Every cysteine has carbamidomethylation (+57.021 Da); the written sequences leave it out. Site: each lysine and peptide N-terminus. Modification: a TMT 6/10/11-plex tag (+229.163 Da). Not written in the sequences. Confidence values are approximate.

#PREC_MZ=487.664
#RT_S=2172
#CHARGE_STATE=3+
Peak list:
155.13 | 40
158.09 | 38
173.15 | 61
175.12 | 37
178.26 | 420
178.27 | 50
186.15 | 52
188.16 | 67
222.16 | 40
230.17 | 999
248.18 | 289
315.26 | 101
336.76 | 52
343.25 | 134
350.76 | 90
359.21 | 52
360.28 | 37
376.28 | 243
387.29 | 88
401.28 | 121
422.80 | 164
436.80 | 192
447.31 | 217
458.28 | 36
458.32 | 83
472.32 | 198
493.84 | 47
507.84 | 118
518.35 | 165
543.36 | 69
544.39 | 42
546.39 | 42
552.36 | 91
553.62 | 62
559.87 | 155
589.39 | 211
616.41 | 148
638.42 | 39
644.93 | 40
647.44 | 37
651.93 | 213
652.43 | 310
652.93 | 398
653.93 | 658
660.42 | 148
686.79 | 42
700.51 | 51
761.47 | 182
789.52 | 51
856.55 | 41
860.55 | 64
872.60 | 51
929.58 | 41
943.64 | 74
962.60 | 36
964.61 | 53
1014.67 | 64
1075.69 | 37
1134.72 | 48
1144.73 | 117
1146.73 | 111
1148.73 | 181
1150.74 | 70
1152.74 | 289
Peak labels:
ion	m/z
cleaved tag	230.17
y1	376.28
y2	447.31
y4	589.39
b5^2	472.32
b4^2	436.80
y6	761.47
y3	518.35
y7^2	559.87
y5	660.42
b1	343.25
b3^2	401.28
b6^2	507.84
a1	315.26
b2^2	350.76
b5	943.64
b7^2	543.36
b6	1014.67
b2	700.51
b4	872.60
Candidate peptides:
1) LKTAAAAK (prob. 99%)
Modifications: only the fixed ones
Formula: C58[13C]12H124N13[15N]3O16
Calculated mass: 1459.9695 Da
Explained intensity: 42%
Bond coverage: 7 of 7

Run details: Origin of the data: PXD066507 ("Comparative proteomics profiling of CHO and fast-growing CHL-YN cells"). Sample source (organism): Cricetulus griseus. Recorded for this sample: tmt channels: CHO-K1-IgG cells, CHL-YN-IgG cells, lung tissue (triplicates); fraction: 23. Proteolytic enzyme: trypsin. Acquired on Orbitrap Fusion Lumos with HCD.